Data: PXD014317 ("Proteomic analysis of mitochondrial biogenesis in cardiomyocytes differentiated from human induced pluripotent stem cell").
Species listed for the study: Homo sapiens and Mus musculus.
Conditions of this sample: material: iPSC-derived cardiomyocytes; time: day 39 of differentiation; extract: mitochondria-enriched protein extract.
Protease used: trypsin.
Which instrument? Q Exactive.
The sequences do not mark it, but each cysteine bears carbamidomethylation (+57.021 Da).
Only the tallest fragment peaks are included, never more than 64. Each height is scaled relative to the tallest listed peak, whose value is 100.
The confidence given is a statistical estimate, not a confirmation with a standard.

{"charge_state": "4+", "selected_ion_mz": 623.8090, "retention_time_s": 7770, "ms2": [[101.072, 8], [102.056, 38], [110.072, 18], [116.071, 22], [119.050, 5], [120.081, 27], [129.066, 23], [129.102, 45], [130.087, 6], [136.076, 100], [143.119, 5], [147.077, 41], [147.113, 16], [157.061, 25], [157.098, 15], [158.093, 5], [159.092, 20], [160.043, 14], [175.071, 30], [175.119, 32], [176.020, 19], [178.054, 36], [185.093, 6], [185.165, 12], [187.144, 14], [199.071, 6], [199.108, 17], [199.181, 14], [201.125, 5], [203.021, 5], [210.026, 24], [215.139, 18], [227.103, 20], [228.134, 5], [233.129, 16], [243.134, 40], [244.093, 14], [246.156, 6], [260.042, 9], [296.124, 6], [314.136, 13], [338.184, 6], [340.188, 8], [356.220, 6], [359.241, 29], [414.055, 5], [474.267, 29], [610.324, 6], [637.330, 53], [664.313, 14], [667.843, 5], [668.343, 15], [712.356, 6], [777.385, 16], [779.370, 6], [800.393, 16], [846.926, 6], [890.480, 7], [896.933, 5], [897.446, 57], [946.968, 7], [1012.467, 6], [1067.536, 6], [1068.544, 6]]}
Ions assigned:
175.12  y1
246.16  y2
359.24  y3
474.27  y4
637.33  y5
800.39  y6
897.45  y7
1012.47  y8
896.93  y14^2
1067.54  y17^2
175.07  b2
158.09  y1-17
157.06  b2-18
244.09  b3-18
147.08  a2
157.10  internal-SP-28
185.09  internal-SP
199.11  internal-PE-28
201.13  internal-VT
215.14  internal-EL-28
227.10  internal-PE
243.13  internal-EL
296.12  internal-SPE-18
314.14  internal-SPE
338.18  internal-VTH
340.19  internal-PEL
102.06  imm. E
110.07  imm. H
136.08  imm. Y
159.09  imm. W
Leading candidate: SSSPELVTHLKWDDPYYDIAR
Match confidence: 0.99
Could also be: nothing close
Modifications: none
Chemical formula: C113H166N28O36
Precursor error: +2.0 ppm
Backbone bonds with an ion: 11 of 20
Species: Homo sapiens
Precursor neutral mass: 2491.207 Da
Residues whose order the peaks leave open: S3-P4, E5-V7, T8-D13